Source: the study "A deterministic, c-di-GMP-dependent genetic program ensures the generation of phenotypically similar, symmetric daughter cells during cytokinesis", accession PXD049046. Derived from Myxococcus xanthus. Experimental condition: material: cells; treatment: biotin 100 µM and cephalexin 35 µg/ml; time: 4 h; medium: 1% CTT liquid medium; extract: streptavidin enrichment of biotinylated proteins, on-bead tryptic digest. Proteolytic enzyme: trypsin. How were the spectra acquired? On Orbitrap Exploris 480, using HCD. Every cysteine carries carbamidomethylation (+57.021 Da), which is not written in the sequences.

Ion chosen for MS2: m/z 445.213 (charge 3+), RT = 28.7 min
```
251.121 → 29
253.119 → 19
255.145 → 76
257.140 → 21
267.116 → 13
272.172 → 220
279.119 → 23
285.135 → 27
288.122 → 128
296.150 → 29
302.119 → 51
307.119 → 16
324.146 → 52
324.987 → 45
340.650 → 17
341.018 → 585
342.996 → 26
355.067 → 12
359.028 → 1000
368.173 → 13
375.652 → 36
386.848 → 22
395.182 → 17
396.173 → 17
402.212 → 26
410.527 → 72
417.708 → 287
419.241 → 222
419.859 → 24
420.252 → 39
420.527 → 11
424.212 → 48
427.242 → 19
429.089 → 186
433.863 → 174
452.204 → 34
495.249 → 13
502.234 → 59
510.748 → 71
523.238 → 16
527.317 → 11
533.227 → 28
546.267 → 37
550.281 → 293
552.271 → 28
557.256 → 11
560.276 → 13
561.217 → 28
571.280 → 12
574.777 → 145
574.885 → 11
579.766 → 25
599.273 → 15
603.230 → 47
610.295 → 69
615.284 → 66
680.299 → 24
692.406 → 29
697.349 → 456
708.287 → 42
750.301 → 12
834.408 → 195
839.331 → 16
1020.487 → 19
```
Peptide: NAGAWHFMFPR (prob. 99%)
PTMs: none
Chemical formula: C63H84N18O13S
Matched intensity: 44%
Cleavages seen: 9 of 10
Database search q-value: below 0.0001
Order not fixed by the main ion series: P10-R11
Ion assignments:
y2-NH3: 255.145
HF-CO internal: 257.140
y2: 272.172
HF internal: 285.135
WH-CO internal: 296.150
WH internal: 324.146
AWH internal: 395.182
y3-NH3: 402.212
y6²⁺: 417.708
y3: 419.241
GAWH internal: 452.204
y7-NH3²⁺: 502.234
y7²⁺: 510.748
FMFP internal: 523.238
y8²⁺: 546.267
y4: 550.281
y9²⁺: 574.777
y10²⁺: 610.295
y5: 697.349
y6: 834.408
y7: 1020.487